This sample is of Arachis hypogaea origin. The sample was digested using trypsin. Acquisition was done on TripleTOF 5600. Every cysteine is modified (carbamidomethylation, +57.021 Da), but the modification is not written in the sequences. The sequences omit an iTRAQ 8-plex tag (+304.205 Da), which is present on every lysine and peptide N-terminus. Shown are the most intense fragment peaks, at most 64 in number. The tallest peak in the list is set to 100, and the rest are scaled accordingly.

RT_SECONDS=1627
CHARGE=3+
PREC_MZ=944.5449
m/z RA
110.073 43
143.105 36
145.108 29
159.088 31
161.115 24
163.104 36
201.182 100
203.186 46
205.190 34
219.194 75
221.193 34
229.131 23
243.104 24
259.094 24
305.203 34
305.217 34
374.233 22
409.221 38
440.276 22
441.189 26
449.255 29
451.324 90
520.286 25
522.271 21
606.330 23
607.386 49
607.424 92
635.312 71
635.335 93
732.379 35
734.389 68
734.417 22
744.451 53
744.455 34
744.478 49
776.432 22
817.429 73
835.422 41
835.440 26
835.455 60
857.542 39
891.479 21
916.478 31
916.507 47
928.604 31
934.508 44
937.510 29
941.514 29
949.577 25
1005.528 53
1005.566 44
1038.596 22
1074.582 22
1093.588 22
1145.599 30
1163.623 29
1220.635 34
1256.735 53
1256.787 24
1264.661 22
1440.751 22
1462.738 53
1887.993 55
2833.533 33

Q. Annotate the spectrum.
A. b4 635.34 | y1 451.32 | b6-18 817.43 | b5 734.39 | b13 1462.74 | y4 744.48 | b7-18 916.51 | b8 1005.57 | b7 934.51 | immonium H 110.07 | y5 857.54 | b11 1220.64 | y6 928.60 | b10-18 1145.60 | b10 1163.62 | b6 835.44 | y9 1256.79 | b9-18 1074.58

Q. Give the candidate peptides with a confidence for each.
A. SGADVTVASAGNQLTVQALHGVK
Probability: 99%
Other candidates: -

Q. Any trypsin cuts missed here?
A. Missed cleavages: none.

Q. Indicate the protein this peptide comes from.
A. DJ-1/PfpI domain-containing protein (Ahy_A07g037274, A0A445CI93), residues 69 to 91 (not unique: other genes encoding it, 1).